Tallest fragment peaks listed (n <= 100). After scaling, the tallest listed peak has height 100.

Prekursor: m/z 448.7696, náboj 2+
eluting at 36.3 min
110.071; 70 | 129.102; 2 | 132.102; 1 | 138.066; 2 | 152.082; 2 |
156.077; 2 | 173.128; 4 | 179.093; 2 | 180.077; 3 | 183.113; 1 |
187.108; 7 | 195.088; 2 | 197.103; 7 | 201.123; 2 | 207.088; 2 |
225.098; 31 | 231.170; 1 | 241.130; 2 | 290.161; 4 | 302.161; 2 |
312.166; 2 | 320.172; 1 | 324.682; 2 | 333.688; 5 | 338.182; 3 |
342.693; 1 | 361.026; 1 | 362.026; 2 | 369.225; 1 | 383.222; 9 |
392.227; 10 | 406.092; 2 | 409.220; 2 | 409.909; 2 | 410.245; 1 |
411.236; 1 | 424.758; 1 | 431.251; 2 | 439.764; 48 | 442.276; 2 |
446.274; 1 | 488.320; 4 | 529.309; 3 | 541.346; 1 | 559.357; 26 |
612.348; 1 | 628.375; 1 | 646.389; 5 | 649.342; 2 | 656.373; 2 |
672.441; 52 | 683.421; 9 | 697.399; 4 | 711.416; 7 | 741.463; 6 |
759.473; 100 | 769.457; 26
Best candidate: HSIATRVI
Conf.: very strong
Modifications: none; Bonds covered: 6 of 7; Measured neutral mass: 895.525 Da
Fragment matches: 759.473 (y7), 110.071 (imm(H)), 672.441 (y6), 439.764 (p-H2O²⁺), 225.098 (b2), 559.357 (y5), 383.222 (b7²⁺), 197.103 (a2), 741.463 (y7-H2O), 333.688 (b6²⁺), 173.128 (int SI-CO), 488.320 (y4), 338.182 (b3), 207.088 (b2-H2O), 649.342 (b6-NH3), 409.220 (b4), 324.682 (b6-H2O²⁺), 442.276 (int IATR), 201.123 (int SI), 320.172 (b3-H2O), 132.102 (y1), 541.346 (y5-H2O), 183.113 (int SI-H2O), 231.170 (y2)

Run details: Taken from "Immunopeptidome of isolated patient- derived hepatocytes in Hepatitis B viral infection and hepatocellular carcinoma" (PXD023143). The origin of the sample is Homo sapiens. Sample conditions: extract: HLA-I bound peptides (immunoprecipitation). No protease digestion was performed before the peptides were measured. For these measurements the instrument was Orbitrap Fusion Lumos and fragmentation was done by HCD.